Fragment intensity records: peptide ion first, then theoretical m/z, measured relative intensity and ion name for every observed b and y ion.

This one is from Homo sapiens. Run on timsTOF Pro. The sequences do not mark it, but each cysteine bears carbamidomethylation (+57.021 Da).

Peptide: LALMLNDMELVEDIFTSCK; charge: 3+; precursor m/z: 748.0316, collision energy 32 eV
1. ion at 298.2125, 40.5 <b3>
2. ion at 307.1435, 59.0 <y2>
3. ion at 394.1755, 43.3 <y3>
4. ion at 429.2530, 73.6 <b4>
5. ion at 495.2232, 61.8 <y4>
6. ion at 542.3371, 5.1 <b5>
7. ion at 549.7604, 60.1 <y9++>
8. ion at 606.3025, 56.7 <y10++>
9. ion at 642.2916, 100.0 <y5>
10. ion at 755.3756, 28.1 <y6>
11. ion at 771.4069, 42.7 <b7>
12. ion at 870.4026, 13.5 <y7>
13. ion at 902.4474, 43.8 <b8>
14. ion at 999.4452, 29.2 <y8>
15. ion at 1031.4900, 33.2 <b9>
16. ion at 1098.5135, 30.9 <y9>
17. ion at 1144.5741, 14.1 <b10>
18. ion at 1211.5977, 50.0 <y10>
19. ion at 1471.6808, 21.4 <y12>

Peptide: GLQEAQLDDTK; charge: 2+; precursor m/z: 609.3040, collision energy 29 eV
1. ion at 478.2144, 62.7 <y4>
2. ion at 499.2511, 100.0 <b5>
3. ion at 591.2985, 93.6 <y5>
4. ion at 627.3097, 86.2 <b6>
5. ion at 719.3570, 59.6 <y6>
6. ion at 740.3937, 79.8 <b7>
7. ion at 1071.4952, 48.9 <b10>

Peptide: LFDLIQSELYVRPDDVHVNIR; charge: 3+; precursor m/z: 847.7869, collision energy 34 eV
1. ion at 261.1598, 43.3 <b2>
2. ion at 369.2245, 50.0 <y6++>
3. ion at 376.1867, 31.3 <b3>
4. ion at 402.2459, 37.7 <y3>
5. ion at 489.2708, 37.3 <b4>
6. ion at 602.3548, 29.9 <b5>
7. ion at 610.8284, 33.8 <y10++>
8. ion at 660.3625, 36.3 <y11++>
9. ion at 730.4134, 33.4 <b6>
10. ion at 737.4417, 30.6 <y6>
11. ion at 739.4061, 24.6 <b12++>
12. ion at 741.8942, 22.5 <y12++>
13. ion at 798.4363, 41.6 <y13++>
14. ion at 817.4454, 24.6 <b7>
15. ion at 852.4686, 23.6 <y7>
16. ion at 862.9576, 36.3 <y14++>
17. ion at 906.4736, 100.0 <y15++>
18. ion at 946.4880, 27.8 <b8>
19. ion at 970.5029, 24.3 <y16++>
20. ion at 1027.0449, 43.3 <y17++>
21. ion at 1059.5721, 27.1 <b9>
22. ion at 1064.5483, 14.4 <y9>
23. ion at 1083.5869, 26.4 <y18++>
24. ion at 1141.1003, 15.8 <y19++>

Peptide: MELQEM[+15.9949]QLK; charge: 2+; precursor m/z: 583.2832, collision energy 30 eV
1. ion at 260.1969, 57.1 <y2>
2. ion at 261.0904, 55.0 <b2>
3. ion at 374.1744, 57.5 <b3>
4. ion at 388.2554, 35.9 <y3>
5. ion at 502.2330, 29.6 <b4>
6. ion at 535.2908, 58.5 <y4>
7. ion at 631.2756, 34.5 <b5>
8. ion at 664.3334, 100.0 <y5>
9. ion at 778.3110, 15.0 <b6>
10. ion at 792.3920, 67.9 <y6>
11. ion at 905.4761, 86.8 <y7>
12. ion at 906.3696, 9.1 <b7>
13. ion at 1034.5187, 27.2 <y8>

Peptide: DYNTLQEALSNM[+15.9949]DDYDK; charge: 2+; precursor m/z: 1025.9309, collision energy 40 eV
1. ion at 393.1405, 73.4 <b3>
2. ion at 494.1881, 56.6 <b4>
3. ion at 607.2722, 66.4 <b5>
4. ion at 1003.3673, 50.4 <y8>
5. ion at 1048.4945, 100.0 <b9>
6. ion at 1135.5266, 54.9 <b10>
7. ion at 1187.4885, 58.4 <y10>

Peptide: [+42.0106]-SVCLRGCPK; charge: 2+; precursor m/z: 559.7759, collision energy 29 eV
1. ion at 244.1656, 75.8 <y2>
2. ion at 404.1962, 92.9 <y3>
3. ion at 502.2330, 77.8 <b4>
4. ion at 617.3188, 60.6 <y5>
5. ion at 715.3556, 36.4 <b6>
6. ion at 730.4028, 42.9 <y6>
7. ion at 875.3862, 46.0 <b7>
8. ion at 890.4335, 100.0 <y7>